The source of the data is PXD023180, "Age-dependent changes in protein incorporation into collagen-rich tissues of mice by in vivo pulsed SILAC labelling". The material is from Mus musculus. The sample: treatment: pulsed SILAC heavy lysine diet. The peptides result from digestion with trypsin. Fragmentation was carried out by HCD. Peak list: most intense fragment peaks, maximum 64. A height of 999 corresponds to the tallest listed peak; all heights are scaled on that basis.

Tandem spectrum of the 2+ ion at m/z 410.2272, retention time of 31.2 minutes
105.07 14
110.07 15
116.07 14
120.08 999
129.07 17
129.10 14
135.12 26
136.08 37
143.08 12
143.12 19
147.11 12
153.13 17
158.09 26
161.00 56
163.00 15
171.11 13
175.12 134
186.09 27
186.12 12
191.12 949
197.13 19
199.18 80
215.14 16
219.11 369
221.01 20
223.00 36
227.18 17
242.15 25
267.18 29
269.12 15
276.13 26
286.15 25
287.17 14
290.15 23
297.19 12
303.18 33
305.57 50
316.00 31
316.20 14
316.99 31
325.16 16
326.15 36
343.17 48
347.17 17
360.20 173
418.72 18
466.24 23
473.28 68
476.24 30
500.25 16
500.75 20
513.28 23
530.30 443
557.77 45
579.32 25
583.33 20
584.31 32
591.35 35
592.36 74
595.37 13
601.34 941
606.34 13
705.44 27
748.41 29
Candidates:
1) AFAGLGQR (prob. 99%)
PTMs: none | Chemical formula: C36H58N12O10 | Calculated monoisotopic mass: 818.4399 Da | Backbone bonds with an ion: 7 of 7 | Protein's organism: Mus musculus | Neutral mass: 818.440 Da | Order not fixed by the main ion series: none
Interpreted peaks: 120.08 is imm. F | 129.07 is int(AG) | 143.12 is int(GL-CO) | 158.09 is y1-NH3 | 171.11 is int(GL) | 175.12 is y1 | 186.09 is int(GQ) | 191.12 is a2 | 219.11 is b2 | 242.15 is int(AGL) | 276.13 is int(FAG) | 286.15 is y2-NH3 | 290.15 is b3 | 303.18 is y2 | 343.17 is y3-NH3 | 347.17 is b4 | 360.20 is y3 | 473.28 is y4 | 513.28 is y5-NH3 | 530.30 is y5 | 584.31 is y6-NH3 | 601.34 is y6 | 748.41 is y7